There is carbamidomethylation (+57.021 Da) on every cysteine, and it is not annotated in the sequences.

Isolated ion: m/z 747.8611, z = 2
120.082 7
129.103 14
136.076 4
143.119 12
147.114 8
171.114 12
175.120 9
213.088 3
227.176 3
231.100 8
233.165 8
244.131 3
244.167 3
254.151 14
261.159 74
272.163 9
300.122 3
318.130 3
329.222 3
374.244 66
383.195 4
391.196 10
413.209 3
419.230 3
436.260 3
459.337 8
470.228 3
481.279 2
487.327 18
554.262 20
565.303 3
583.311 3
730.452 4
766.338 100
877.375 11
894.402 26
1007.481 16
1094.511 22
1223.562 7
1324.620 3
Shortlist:
1. GLTESLQPDYSER (prob. 0.99)
PTMs: none
Molecular formula: C63H99N17O25
Error: +5.2 ppm
Cleavages seen: 9 of 12
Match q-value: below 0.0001
Protein: Cytokine receptor common subunit gamma (Il2rg, P34902)
Position in protein: 316-328
Taxon: Mus musculus
Observed mass: 1493.708 Da
Order not fixed by the main ion series: G1-L2, P8-D9, S11-E12
Labelled peaks:
136.08  Y immonium
143.12  a2
171.11  b2
175.12  y1
213.09  internal-PD
231.10  internal-TE
244.17  a3
254.15  b3-H2O
272.16  b3
300.12  internal-TES-H2O
318.13  internal-TES
383.20  b4-H2O
391.20  y3
470.23  b5-H2O
554.26  y4
583.31  b6-H2O
766.34  y6
877.38  y7-NH3
894.40  y7
1007.48  y8
1094.51  y9
1223.56  y10
1324.62  y11

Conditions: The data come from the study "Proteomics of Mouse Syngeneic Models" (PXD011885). Species of origin: Mus musculus. Sample details: strain: EL4; tumor type: T cell lymphoma; extract: membrane-enriched fraction. Enzymatic digestion was performed using trypsin. MS instrument: Q Exactive | fragmentation: HCD.